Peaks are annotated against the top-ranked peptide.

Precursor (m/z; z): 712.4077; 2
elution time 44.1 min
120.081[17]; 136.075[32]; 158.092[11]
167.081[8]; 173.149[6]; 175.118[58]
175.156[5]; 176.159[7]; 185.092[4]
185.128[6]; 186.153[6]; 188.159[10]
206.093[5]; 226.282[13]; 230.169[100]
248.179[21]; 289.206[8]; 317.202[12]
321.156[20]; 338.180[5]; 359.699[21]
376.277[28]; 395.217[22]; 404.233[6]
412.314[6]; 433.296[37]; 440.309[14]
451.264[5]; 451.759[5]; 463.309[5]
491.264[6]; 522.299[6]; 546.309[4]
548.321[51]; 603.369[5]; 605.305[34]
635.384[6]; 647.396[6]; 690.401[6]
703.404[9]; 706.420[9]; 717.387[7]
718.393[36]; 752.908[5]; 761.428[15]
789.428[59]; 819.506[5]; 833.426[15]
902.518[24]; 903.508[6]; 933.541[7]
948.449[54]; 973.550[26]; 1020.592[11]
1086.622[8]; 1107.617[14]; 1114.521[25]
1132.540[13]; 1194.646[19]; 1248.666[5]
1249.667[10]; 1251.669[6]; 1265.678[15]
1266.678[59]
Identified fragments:
  175.12 y1
  338.18 y2
  451.26 y3
  522.30 y4
  635.38 y5
  706.42 y6
  819.51 y7
  933.54 y8
  1020.59 y9
  1107.62 y10
  317.20 b1
  404.23 b2
  491.26 b3
  605.31 b4
  718.39 b5
  789.43 b6
  902.52 b7
  973.55 b8
  1086.62 b9
  158.09 y1-NH3
  321.16 y2-NH3
  289.21 a1
  690.40 a5
  761.43 a6
  703.40 p-H2O^2
  136.08 imm Y
  230.17 tag ion
Candidates, best first:
1. (tmt)-SSSNLALALYR	0.99
Mods: a TMT 6/10/11-plex tag on the N-terminus | Chemical formula: C60[13C]4H107N16[15N]O19 | Share of listed intensity explained: 49% | Cleavages seen: 10 of 10 | Source protein: Carboxypeptidase D (CPD, O75976) | Location: 922-932

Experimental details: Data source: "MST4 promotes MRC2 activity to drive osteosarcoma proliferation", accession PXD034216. Origin (species): Homo sapiens. The digesting enzyme was trypsin. Spectra were recorded on Orbitrap Fusion using HCD fragmentation.